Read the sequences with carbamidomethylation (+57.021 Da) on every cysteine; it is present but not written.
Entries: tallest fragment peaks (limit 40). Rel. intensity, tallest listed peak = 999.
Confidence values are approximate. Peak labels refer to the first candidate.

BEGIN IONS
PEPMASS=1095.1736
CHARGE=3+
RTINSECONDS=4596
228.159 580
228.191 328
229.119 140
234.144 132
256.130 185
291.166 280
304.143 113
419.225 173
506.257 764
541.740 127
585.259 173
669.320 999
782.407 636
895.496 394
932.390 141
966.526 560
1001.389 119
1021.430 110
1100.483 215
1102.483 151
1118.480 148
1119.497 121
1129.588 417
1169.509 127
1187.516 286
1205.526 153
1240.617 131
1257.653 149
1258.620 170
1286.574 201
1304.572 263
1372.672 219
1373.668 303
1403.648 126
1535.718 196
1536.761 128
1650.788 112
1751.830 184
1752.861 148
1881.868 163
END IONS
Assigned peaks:
669.320 → y6
506.257 → y5
782.407 → y7
966.526 → y9
1129.588 → y10
895.496 → y8
1373.668 → y12 isotope
1187.516 → b11-H2O
291.166 → y3
1304.572 → b12
1372.672 → y12
1100.483 → b10-H2O
1286.574 → b12-H2O
1535.718 → y13
1751.830 → y15
419.225 → y4
1205.526 → b11
1257.653 → y11
1118.480 → b10
932.390 → b8
229.119 → VE internal
234.144 → y2
1240.617 → y11-NH3
1403.648 → b13
304.143 → b3-H2O
1650.788 → y14
Putative peptide: SPHW[+15.9949]GSTYSVSVVETDYDQYALLYSQGSK, moderate, 65%; alternatively SP[+15.9949]HWGSTYSVSVVETDYDQYALLYSQGSK, very weak, 5%
Same sequence; the site is what is uncertain.
Neutral mass: 3282.499 Da

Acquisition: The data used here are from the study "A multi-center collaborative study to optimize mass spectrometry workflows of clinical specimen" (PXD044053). The sample was obtained from Homo sapiens. Proteolytic enzyme: trypsin. Fragmentation = HCD.